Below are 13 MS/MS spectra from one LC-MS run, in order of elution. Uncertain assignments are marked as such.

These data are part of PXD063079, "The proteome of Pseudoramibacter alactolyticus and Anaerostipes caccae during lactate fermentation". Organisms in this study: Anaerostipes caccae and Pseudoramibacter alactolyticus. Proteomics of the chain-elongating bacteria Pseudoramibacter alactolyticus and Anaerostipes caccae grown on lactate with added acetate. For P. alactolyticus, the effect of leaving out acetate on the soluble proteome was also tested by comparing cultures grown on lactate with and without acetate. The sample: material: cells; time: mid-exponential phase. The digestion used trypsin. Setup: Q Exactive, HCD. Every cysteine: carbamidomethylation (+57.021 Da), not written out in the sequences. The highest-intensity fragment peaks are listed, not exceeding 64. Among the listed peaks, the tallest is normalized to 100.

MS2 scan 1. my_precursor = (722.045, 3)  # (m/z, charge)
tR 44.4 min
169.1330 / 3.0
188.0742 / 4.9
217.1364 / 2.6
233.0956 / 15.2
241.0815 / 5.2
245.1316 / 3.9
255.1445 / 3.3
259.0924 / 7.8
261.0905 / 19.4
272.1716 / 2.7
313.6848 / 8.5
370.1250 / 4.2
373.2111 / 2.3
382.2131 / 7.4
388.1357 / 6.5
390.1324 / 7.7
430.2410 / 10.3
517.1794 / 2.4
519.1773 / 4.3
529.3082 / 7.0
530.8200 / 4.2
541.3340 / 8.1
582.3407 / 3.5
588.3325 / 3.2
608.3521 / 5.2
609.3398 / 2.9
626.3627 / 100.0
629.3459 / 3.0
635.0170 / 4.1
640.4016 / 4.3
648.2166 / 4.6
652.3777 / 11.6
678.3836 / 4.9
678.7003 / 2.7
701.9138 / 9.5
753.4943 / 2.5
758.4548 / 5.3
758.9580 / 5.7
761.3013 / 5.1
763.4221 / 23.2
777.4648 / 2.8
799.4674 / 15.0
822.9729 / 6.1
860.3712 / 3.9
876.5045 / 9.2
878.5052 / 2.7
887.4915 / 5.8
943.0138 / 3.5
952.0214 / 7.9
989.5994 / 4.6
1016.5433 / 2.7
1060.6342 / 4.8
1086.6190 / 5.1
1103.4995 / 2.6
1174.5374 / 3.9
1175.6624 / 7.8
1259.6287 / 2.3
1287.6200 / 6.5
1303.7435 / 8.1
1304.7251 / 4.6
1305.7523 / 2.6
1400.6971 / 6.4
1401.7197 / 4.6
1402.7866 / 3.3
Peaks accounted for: 272.1716 (y2), 430.2410 (y4), 529.3082 (y5), 626.3627 (y6), 313.6848 (y6^2+), 763.4221 (y7), 382.2131 (y7^2+), 876.5045 (y8), 989.5994 (y9), 1060.6342 (y10), 530.8200 (y10^2+), 1175.6624 (y11), 588.3325 (y11^2+), 1303.7435 (y12), 652.3777 (y12^2+), 701.9138 (y13^2+), 758.4548 (y14^2+), 822.9729 (y15^2+), 887.4915 (y16^2+), 952.0214 (y17^2+), 635.0170 (y17^3+), 1016.5433 (y18^2+), 261.0905 (b2), 390.1324 (b3), 519.1773 (b4), 648.2166 (b5), 761.3013 (b6), 860.3712 (b7), 1103.4995 (b9), 1174.5374 (b10), 1287.6200 (b11), 1400.6971 (b12), 255.1445 (y2-17), 608.3521 (y6-18), 609.3398 (y6-17), 373.2111 (y7-18^2+), 878.5052 (y16-18^2+), 943.0138 (y17-18^2+), 233.0956 (a2), 241.0815 (int(EE-18)), 259.0924 (int(EE)), 370.1250 (int(EEE-18)), 388.1357 (int(EEE)), 517.1794 (int(EEEE)), 758.9580 (y14^2+ 13C)
Top hit: MEEEELVKDALLHPVGTPR via the M+1 peak
Certainty: 0.99
Formula: C94H155N25O31S; Theoretical neutral mass: 2162.1042 Da; Backbone bonds with an ion: 16 of 18; Source protein: Uncharacterized protein (ANACAC_01344, B0MCQ2)

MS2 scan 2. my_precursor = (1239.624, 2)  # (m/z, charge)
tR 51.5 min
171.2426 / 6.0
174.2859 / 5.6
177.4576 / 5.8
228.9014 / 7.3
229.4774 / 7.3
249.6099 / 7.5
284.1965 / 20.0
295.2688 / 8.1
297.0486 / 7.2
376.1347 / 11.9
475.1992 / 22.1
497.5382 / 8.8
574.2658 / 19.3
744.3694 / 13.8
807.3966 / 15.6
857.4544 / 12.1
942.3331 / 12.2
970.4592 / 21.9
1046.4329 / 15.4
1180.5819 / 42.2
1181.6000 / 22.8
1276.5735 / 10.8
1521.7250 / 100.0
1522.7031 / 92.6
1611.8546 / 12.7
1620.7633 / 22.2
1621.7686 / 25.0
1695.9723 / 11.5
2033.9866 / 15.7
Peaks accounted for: 807.3966 (y7), 970.4592 (y8), 1180.5819 (y10), 1521.7250 (y13), 1620.7633 (y14), 284.1965 (b3), 857.4544 (b8), 475.1992 (int(VSCQ)), 1621.7686 (y14 13C)
Top hit: GLIVSCQVVPEDPIYTDDMVVK via the M+1 peak
Certainty: 0.90
Formula: C109H177N25O36S2; Theoretical neutral mass: 2476.2229 Da; Backbone bonds with an ion: 6 of 21; Source protein: N-acylglucosamine-6-phosphate 2-epimerase (ANACAC_01612, B0MDG9)

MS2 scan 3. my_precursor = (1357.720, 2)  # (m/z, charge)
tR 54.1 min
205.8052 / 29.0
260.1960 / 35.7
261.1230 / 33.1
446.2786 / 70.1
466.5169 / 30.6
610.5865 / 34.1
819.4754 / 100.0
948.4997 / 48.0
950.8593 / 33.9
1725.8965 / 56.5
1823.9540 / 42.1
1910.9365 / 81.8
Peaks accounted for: 260.1960 (y2), 446.2786 (y3), 819.4754 (y6), 1910.9365 (y18), 261.1230 (int(PY))
Top hit: VIYEGLKDAGYTVSGGVNAPYIWLK via the M+1 peak
Certainty: 0.60

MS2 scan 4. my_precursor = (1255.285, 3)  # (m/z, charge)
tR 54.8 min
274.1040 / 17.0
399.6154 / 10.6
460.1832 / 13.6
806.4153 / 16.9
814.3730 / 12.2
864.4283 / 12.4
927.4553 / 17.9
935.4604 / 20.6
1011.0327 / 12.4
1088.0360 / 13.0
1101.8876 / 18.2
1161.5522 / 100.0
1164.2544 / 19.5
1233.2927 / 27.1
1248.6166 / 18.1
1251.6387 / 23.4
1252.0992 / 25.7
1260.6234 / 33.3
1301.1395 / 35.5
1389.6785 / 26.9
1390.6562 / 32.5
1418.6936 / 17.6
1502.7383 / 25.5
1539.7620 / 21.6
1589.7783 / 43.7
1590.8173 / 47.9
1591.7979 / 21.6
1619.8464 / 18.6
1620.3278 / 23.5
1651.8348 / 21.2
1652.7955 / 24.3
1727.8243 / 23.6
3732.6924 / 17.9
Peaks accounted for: 806.4153 (y8), 935.4604 (y9), 1161.5522 (y11), 1260.6234 (y12), 1502.7383 (y14), 1589.7783 (y15), 274.1040 (b3), 460.1832 (b4), 814.3730 (b7), 927.4553 (b8)
Top hit: SGEWPKEIYDKAIEM[+15.9949]QLHSLEVPEEYGGPGLSR via the M+3 peak
Certainty: 0.55
Lower-ranked matches: SGEWPKEIYDKAIEM[+15.9949]Q[+0.9840]LHSLEVPEEYGGPGLSR via the M+2 peak (prob. 0.25); SGEWPKEIYDKAIEMQLH[+15.9949]SLEVPEEYGGPGLSR via the M+3 peak (prob. 0.05)
Source protein: Acyl-CoA dehydrogenase, C-terminal domain protein (ANACAC_01346, B0MCQ4)

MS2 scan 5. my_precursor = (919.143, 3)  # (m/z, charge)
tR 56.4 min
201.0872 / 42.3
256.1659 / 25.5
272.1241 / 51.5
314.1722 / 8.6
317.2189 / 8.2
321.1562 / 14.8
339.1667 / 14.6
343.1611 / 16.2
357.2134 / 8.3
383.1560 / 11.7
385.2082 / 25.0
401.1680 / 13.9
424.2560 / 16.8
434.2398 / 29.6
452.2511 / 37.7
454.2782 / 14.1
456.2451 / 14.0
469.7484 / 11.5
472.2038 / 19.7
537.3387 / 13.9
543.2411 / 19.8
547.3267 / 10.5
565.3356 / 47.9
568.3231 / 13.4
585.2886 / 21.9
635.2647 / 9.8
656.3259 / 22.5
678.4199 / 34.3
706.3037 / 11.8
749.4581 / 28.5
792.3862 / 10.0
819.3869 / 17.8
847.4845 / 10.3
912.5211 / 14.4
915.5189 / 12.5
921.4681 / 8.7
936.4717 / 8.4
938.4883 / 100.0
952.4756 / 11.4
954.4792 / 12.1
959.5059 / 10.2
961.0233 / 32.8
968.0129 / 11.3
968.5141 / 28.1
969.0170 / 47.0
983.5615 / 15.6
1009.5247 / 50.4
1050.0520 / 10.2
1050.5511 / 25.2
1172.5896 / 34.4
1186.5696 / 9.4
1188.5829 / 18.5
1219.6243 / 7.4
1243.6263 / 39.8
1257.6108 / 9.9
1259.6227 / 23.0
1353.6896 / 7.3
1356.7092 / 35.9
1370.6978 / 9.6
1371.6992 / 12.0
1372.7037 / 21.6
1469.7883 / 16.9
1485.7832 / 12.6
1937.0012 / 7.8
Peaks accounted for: 317.2189 (y3), 454.2782 (y4), 568.3231 (y5), 938.4883 (y8), 469.7484 (y8^2+), 1009.5247 (y9), 1172.5896 (y10), 1243.6263 (y11), 1356.7092 (y12), 1469.7883 (y13), 969.0170 (y18^2+), 1050.5511 (y19^2+), 256.1659 (b3), 385.2082 (b4), 456.2451 (b5), 585.2886 (b6), 656.3259 (b7), 819.3869 (b8), 921.4681 (y8-17), 357.2134 (a4), 201.0872 (int(AE)), 272.1241 (int(AEA)), 314.1722 (int(IAE)), 401.1680 (int(AEAE))
Top hit: AIAEAEAYP[+15.9949]GPSLIIAYAPCINHGIK
Certainty: 0.70

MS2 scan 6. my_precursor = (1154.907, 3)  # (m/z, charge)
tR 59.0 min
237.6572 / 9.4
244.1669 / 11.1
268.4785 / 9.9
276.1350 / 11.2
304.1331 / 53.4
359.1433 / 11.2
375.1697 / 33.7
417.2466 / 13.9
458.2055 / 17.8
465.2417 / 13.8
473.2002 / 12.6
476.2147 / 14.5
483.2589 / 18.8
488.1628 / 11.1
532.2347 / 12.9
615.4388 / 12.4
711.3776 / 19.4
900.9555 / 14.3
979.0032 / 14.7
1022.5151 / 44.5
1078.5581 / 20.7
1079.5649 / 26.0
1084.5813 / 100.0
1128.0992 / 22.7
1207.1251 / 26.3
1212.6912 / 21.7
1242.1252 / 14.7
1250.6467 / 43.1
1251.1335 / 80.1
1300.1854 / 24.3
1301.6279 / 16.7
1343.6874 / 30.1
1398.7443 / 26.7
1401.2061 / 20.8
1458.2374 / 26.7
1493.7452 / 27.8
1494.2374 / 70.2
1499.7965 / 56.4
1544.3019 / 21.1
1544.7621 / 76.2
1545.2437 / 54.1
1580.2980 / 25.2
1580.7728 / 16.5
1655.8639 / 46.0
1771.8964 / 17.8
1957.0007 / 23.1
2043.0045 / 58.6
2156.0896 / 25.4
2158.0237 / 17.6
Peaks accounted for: 417.2466 (y3), 711.3776 (y5), 1084.5813 (y8), 1212.6912 (y9), 1398.7443 (y11), 1499.7965 (y12), 1655.8639 (y14), 2043.0045 (y18), 2156.0896 (y19), 1078.5581 (y19^2+), 1128.0992 (y20^2+), 1207.1251 (y22^2+), 1250.6467 (y23^2+), 1300.1854 (y24^2+), 1343.6874 (y25^2+), 1401.2061 (y26^2+), 1458.2374 (y27^2+), 1493.7452 (y28^2+), 304.1331 (b3), 375.1697 (b4), 476.2147 (b5), 1242.1252 (y23-17^2+), 458.2055 (b5-18), 483.2589 (b6-64), 276.1350 (a3), 1494.2374 (y28^2+ 13C)
Top hit: GM[+15.9949]VATANDSVSSAVISNADGVTGEKPLYFFLER via the M+1 peak
Certainty: 0.80
Lower-ranked matches: GM[+15.9949]VATAN[+0.9840]DSVSSAVISNADGVTGEKPLYFFLER (prob. 0.15)
A deamidated peptide is hard to tell from a heavier isotope of the unmodified one.
Source protein: Oxidoreductase, NAD-binding domain protein (ANACAC_02141, B0MFP2)

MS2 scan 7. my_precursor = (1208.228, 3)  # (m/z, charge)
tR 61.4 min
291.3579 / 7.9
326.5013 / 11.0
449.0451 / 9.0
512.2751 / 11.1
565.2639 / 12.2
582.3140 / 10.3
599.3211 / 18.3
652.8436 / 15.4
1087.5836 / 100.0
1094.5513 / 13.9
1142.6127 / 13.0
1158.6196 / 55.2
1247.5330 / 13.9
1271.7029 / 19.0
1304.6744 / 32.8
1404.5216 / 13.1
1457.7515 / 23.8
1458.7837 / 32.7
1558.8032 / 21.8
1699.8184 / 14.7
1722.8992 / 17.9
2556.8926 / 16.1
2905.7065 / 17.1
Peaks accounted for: 1087.5836 (y10), 1158.6196 (y11), 1271.7029 (y12), 1457.7515 (y14), 1558.8032 (y15), 599.3211 (b6), 1247.5330 (b12-18)
Top hit: GSNINIGAEN[+0.9840]MYYEESGAYTGEIAPNMLTDLGVK
Certainty: 0.30
Lower-ranked matches: GSNINIGAENMYYEESGAYTGEIAPNMLTDLGVK via the M+1 peak (prob. 0.15); GSN[+0.9840]INIGAENMYYEESGAYTGEIAPNMLTDLGVK (prob. 0.05); GSNIN[+0.9840]IGAENMYYEESGAYTGEIAPNMLTDLGVK (prob. 0.05)
A deamidated peptide is hard to tell from a heavier isotope of the unmodified one.

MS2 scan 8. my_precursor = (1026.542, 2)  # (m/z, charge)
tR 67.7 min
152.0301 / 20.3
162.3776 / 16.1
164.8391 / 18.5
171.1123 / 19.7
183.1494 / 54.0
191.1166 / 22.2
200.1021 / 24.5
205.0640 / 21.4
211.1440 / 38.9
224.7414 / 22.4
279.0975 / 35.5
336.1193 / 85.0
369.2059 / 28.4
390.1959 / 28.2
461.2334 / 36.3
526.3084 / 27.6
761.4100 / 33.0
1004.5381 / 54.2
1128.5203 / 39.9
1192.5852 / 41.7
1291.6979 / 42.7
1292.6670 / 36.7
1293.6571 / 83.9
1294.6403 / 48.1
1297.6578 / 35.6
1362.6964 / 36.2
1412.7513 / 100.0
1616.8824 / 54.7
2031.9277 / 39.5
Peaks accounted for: 390.1959 (y4), 1004.5381 (y10), 1192.5852 (y12), 1293.6571 (y13), 1616.8824 (y16), 279.0975 (b2), 336.1193 (b3)
Top hit: DYGVPLITGMPFISGIGADK via the M+1 peak
Certainty: 0.90
Formula: C94H147N21O28S; Theoretical neutral mass: 2050.0445 Da; Backbone bonds with an ion: 7 of 19; Source protein: Galactitol-specific phosphotransferase enzyme IIB component (gatB, B0MJL5)

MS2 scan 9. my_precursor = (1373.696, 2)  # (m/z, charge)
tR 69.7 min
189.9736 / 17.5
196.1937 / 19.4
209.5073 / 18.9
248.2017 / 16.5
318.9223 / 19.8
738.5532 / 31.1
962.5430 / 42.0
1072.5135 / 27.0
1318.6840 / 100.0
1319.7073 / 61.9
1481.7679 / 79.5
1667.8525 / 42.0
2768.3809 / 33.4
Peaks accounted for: 962.5430 (y8), 1318.6840 (y12), 1481.7679 (y13), 1667.8525 (y15)
Top hit: GASIGSDEFTLSVYPASTPVFMELVK via the M+1 peak
Certainty: 0.60

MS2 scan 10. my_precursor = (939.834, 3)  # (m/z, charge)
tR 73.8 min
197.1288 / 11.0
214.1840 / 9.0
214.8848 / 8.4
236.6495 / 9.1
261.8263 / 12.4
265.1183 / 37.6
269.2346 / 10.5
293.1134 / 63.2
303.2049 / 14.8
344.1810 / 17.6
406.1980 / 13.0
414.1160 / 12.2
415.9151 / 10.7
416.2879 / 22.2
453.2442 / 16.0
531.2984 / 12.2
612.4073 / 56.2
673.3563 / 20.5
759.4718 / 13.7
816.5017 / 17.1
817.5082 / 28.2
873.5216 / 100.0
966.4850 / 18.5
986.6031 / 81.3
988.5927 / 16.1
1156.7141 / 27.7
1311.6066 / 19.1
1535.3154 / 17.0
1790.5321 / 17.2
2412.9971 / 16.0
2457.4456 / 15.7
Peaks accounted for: 303.2049 (y3), 416.2879 (y4), 612.4073 (y6), 759.4718 (y7), 816.5017 (y8), 873.5216 (y9), 986.6031 (y10), 1156.7141 (y12), 293.1134 (b2), 406.1980 (b3), 673.3563 (b6), 265.1183 (a2), 197.1288 (int(PV)), 453.2442 (int(PAVGAG)), 817.5082 (y8 13C)
Top hit: EYIPAVGAGIEEAAQCGILGGFPVLGVK via the M+2 peak
Certainty: 0.90
Formula: C128H203N31O38S; Theoretical neutral mass: 2814.4626 Da; Backbone bonds with an ion: 11 of 27; Source protein: Elongation factor G (fusA, B0MHE9)

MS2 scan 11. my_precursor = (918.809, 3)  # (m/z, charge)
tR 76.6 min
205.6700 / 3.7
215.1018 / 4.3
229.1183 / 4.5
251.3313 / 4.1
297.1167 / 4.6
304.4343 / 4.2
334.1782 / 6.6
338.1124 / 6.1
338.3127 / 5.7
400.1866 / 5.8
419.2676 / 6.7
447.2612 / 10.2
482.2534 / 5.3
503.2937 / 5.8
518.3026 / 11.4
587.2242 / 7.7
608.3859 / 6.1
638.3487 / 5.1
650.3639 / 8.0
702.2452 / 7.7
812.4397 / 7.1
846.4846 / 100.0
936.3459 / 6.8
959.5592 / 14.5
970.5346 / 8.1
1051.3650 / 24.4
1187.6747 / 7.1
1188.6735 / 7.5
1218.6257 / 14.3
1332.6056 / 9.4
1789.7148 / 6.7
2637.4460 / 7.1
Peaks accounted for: 503.2937 (y5), 650.3639 (y6), 846.4846 (y8), 959.5592 (y9), 1187.6747 (y11), 334.1782 (b3), 447.2612 (b4), 1332.6056 (b12), 419.2676 (a4), 229.1183 (int(DL)), 702.2452 (int(PCEAED)), 1188.6735 (y11 13C)
Top hit: IGYIIAPCEAEDYADLLPVFIASGR via the M+1 peak
Certainty: 0.90
Formula: C126H193N29O38S; Theoretical neutral mass: 2752.3782 Da; Backbone bonds with an ion: 8 of 24; Source protein: Aminotransferase (ANACAC_00060, B0M933)

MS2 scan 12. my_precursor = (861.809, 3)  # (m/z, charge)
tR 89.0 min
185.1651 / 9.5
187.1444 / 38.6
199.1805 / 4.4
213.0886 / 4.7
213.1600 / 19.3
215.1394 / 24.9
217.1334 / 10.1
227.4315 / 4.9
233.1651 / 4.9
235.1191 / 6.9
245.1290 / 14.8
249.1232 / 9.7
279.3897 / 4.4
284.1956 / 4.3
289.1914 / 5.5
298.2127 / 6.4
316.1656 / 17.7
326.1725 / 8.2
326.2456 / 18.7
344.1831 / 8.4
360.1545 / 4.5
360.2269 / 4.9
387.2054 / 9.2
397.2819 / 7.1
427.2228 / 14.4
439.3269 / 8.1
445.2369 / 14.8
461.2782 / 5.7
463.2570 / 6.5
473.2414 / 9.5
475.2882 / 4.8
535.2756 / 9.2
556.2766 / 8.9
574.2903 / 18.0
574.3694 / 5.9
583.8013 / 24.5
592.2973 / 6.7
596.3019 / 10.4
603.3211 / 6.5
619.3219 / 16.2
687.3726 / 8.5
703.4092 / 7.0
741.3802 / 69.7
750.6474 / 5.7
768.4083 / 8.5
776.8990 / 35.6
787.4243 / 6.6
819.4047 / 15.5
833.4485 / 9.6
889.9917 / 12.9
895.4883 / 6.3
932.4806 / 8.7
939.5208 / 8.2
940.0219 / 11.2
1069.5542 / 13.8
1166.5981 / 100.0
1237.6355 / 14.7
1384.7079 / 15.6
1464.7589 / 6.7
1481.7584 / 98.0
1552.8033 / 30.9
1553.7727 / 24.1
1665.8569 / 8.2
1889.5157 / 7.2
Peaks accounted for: 603.3211 (y4), 819.4047 (y6), 932.4806 (y7), 1069.5542 (y8), 535.2756 (y8^2+), 1166.5981 (y9), 583.8013 (y9^2+), 1237.6355 (y10), 619.3219 (y10^2+), 1384.7079 (y11), 1481.7584 (y12), 741.3802 (y12^2+), 1552.8033 (y13), 776.8990 (y13^2+), 1665.8569 (y14), 833.4485 (y14^2+), 889.9917 (y15^2+), 939.5208 (y16^2+), 215.1394 (b2), 344.1831 (b3), 445.2369 (b4), 592.2973 (b5), 326.1725 (b3-18), 427.2228 (b4-18), 574.2903 (b5-18), 687.3726 (b6-18), 187.1444 (a2), 185.1651 (int(IV-28)), 213.1600 (int(IV)), 217.1334 (int(PF-28)), 235.1191 (int(PH)), 245.1290 (int(PF)), 249.1232 (int(TF)), 298.2127 (int(LLA)), 316.1656 (int(APF)), 326.2456 (int(IVL)), 360.2269 (int(FIV)), 387.2054 (int(APFA)), 397.2819 (int(VLLA)), 439.3269 (int(IVLL)), 461.2782 (int(TFIV)), 940.0219 (y16^2+ 13C)
Top hit: TLETFIVLLAPFAPHISEELWR via the M+1 peak
Certainty: 0.99
Formula: C124H188N28O32; Theoretical neutral mass: 2581.3944 Da; Backbone bonds with an ion: 16 of 21; Source protein: Leucine--tRNA ligase (leuS, B0MC69)

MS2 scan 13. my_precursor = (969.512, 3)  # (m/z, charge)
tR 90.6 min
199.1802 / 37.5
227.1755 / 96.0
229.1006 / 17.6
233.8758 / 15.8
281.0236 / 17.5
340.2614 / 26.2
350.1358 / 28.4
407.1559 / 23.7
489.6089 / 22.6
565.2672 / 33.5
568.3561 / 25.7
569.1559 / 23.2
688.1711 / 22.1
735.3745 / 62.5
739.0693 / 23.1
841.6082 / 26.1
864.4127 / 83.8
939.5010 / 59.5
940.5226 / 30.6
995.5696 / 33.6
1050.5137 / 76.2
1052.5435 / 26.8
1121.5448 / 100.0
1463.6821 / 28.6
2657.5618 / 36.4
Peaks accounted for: 565.2672 (y5), 735.3745 (y7), 864.4127 (y8), 1050.5137 (y10), 1121.5448 (y11), 1463.6821 (y15), 227.1755 (b2), 340.2614 (b3), 568.3561 (b5), 995.5696 (b9), 199.1802 (a2), 229.1006 (int(PM)), 350.1358 (int(YAD)), 407.1559 (int(YADG))
Top hit: ILIPMINEAIGIYADGVASVEGIDTAMK via the M+2 peak
Certainty: 0.90
Formula: C129H214N30O41S2; Theoretical neutral mass: 2903.5024 Da; Backbone bonds with an ion: 10 of 27; Source protein: 3-hydroxybutyryl-CoA dehydrogenase (ANACAC_00254, B0M9N2)